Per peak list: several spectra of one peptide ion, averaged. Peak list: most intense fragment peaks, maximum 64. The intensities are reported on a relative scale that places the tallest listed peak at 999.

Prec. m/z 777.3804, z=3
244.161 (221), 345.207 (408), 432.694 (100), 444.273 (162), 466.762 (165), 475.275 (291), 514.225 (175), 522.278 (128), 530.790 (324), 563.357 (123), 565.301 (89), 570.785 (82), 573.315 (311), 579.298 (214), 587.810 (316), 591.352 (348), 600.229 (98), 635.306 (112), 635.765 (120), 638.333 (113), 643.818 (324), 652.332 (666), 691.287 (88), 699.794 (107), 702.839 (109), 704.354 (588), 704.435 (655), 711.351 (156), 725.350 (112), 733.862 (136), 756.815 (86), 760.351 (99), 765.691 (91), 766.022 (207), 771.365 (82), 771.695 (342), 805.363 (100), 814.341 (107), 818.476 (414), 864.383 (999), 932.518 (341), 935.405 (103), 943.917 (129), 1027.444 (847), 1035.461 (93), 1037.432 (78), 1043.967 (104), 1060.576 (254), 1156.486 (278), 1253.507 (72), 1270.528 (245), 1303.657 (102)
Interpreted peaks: y2 at 244.161; y3 at 345.207; y7^2 at 432.694; y4 at 444.273; b8^2 at 466.762; y8^2 at 514.225; b9-17^2 at 522.278; b9^2 at 530.790; a5 at 563.357; y5 at 573.315; b10-17^2 at 579.298; b10^2 at 587.810; b5 at 591.352; y10^2 at 635.765; b11-17^2 at 643.818; b11^2 at 652.332; y11-17^2 at 691.287; y11^2 at 699.794; y6 at 704.354; b6 at 704.435; b12-17^2 at 725.350; b12^2 at 733.862; y12^2 at 756.815; precursor-18^3 at 771.365; precursor-17^3 at 771.695; b13-17^2 at 805.363; b7 at 818.476; y7 at 864.383; b8 at 932.518; b15-17^2 at 935.405; b15^2 at 943.917; y8 at 1027.444; b17-17^2 at 1035.461; b17^2 at 1043.967; b9 at 1060.576; y9 at 1156.486; y10-17 at 1253.507; y10 at 1270.528; b11 at 1303.657
Match: ILNHLINNQNEYC(cam)MEVTPK
Posterior probability: 99%
Also possible: n/a
Modifications: carbamidomethylation on C13
Matched intensity: 86%
Backbone bonds with an ion: 13 of 18

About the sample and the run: The sample was prepared from Zea mays. The spectra were recorded with CID fragmentation.